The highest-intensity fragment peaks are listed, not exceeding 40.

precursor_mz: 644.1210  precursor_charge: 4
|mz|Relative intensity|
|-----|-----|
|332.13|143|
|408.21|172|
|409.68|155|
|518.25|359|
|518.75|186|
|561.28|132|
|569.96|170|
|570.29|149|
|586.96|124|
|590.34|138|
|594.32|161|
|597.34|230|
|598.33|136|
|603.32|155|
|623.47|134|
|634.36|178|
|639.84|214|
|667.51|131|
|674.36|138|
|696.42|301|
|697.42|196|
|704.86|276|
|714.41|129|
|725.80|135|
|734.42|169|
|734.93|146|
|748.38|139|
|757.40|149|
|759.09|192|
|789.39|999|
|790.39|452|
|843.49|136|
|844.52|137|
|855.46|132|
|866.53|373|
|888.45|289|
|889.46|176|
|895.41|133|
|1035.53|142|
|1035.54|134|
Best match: ANLGKLVGLKTATSLAFVDIKNGDK
ID confidence: 99%
Next best: none found
Chemical formula: C115H197N31O35 | Bonds covered: 10 of 24 | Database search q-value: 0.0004 | Residues whose order the peaks leave open: A1-L6, G8-L9, K10-A12, T13-L15, K21-K25
Ion assignments:
y5 561.28
y6 674.36
y7 789.39
y8 888.45
y9 1035.53
y9(2+) 518.25
y13(2+) 704.86
y16(3+) 570.29
b6 597.34
b7 696.42
b9 866.53
b15(2+) 734.42
b17(2+) 843.49
b13(2+) or b19(3+) 634.36
precursor-18(4+) 639.84
y8 13C 889.46

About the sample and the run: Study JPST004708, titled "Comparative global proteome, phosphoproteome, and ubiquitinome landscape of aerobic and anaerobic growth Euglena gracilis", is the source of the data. The biological material was derived from Euglena gracilis. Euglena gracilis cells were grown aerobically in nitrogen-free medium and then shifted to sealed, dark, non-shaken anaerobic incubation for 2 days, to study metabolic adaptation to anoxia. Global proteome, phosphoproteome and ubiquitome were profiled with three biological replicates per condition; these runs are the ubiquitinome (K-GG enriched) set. Sample details: strain: NIES-48; material: cells; treatment: aerobic; medium: nitrogen-free modified Cramer-Myers medium pH 3.5; extract: K-epsilon-GG ubiquitin remnant peptide enrichment; method: timsTOF HT, 60 min gradient, DDA. Digested with trypsin. Low-resolution MS/MS; allow 0.5 m/z on fragment masses.